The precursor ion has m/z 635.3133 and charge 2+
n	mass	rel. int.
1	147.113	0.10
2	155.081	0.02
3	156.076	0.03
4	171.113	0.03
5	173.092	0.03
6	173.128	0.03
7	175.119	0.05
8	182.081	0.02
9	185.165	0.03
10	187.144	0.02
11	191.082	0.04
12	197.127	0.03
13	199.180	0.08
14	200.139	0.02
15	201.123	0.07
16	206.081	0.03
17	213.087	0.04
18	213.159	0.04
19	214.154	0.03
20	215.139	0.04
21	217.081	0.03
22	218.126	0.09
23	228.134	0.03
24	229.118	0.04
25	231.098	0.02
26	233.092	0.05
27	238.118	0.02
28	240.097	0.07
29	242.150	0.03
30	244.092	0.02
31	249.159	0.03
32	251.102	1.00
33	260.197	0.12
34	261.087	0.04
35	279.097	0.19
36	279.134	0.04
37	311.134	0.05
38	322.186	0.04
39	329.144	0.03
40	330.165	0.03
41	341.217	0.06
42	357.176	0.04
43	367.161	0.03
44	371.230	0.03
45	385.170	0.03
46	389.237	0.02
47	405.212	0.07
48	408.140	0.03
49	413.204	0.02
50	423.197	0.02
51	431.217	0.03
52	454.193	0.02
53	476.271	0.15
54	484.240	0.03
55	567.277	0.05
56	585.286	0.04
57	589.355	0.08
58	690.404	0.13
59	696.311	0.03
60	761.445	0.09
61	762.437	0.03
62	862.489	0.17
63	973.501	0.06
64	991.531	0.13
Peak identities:
147.113  y(1)
260.197  y(2)
389.237  y(3)
476.271  y(4)
589.355  y(5)
690.404  y(6)
761.445  y(7)
862.489  y(8)
991.531  y(9)
279.097  b(2)
408.140  b(3)
371.230  y(3)-H2O
261.087  b(2)-H2O
251.102  a(2)
155.081  int. TA-H2O
173.092  int. TA
173.128  int. LS-CO
187.144  int. TL-CO
197.127  int. TL-H2O
201.123  int. LS
213.087  int. ET-H2O
215.139  int. TL
217.081  int. SE
231.098  int. ET
330.165  int. LSE
Plausible peptides:
* DYETATLSEIK: near certain, 99%
Error: -1.2 ppm
Share of listed intensity explained: 64%
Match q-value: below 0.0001
Protein: Alpha-actinin-1 (ACTN1, P12814)
Species: Homo sapiens
Residues the ladder does not order: D1-Y2

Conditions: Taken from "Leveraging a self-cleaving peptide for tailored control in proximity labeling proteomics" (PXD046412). Sample source (organism): Homo sapiens. Proteins were proteolysed with trypsin. The instrument in this experiment was Q Exactive HF. Multiply charged fragments may be listed at their singly charged m/z, since the data were charge-deconvoluted.